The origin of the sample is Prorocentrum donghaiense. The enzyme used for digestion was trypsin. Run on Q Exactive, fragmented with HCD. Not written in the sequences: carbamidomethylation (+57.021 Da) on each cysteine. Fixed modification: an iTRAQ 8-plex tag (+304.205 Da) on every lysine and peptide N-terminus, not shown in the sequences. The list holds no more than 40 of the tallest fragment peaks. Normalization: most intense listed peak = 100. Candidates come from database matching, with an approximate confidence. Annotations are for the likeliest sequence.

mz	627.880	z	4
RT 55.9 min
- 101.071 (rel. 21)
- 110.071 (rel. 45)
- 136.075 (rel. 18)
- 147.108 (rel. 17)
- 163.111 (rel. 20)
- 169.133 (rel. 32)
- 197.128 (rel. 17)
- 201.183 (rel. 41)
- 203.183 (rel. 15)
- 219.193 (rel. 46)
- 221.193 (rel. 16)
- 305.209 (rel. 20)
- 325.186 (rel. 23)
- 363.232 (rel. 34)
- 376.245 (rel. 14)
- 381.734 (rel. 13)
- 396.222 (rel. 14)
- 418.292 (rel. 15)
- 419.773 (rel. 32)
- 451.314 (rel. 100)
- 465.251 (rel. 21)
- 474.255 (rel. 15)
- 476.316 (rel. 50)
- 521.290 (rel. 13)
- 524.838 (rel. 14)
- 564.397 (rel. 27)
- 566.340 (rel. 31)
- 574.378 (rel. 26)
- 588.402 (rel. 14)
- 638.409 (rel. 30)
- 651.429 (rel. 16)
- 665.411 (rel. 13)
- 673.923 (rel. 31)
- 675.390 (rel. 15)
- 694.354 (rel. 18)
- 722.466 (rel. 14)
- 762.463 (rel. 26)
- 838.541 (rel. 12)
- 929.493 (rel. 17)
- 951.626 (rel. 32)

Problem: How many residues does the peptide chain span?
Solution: The peptide is 18 residues long.

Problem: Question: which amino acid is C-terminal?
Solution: Lysine, i.e. K.

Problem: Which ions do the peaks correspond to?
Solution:
- y1 +K, 451.314
- y2 +D, 566.340
- y3 +V, 665.411
- y4 +P, 762.463
- y4^2, 381.734
- b1 +L, 418.292
- b3 +GI, 588.402
- b4^2 +H, 363.232
- b5 +L, 838.541
- b5^2, 419.773
- b6 +L, 951.626
- b6^2, 476.316
- b7^2 +P, 524.838
- b8^2 +V, 574.378
- b9^2 +Q, 638.409
- b10^2 +A, 673.923
- internal PV-CO, 169.133
- internal PV, 197.128
- internal PVQ, 325.186
- internal PVQA, 396.222
- imm(Q), 101.071
- imm(H), 110.071
- tag ion, 305.209

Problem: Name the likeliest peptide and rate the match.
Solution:
1. LGIHLLPVQALEASPVDK, probability 0.99

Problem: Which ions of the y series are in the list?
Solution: y1, y2, y3 and y4.

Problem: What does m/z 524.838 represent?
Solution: The annotation at m/z 524.838 is b7^2, which stands for the first 7 residues (LGIHLLP), charge 2+.

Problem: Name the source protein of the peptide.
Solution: Cleavage stimulation factor 50 kDa subunit (PCOR1329_LOCUS29354, A0ABN9SGN2, Prorocentrum cordatum), residues 486 to 503.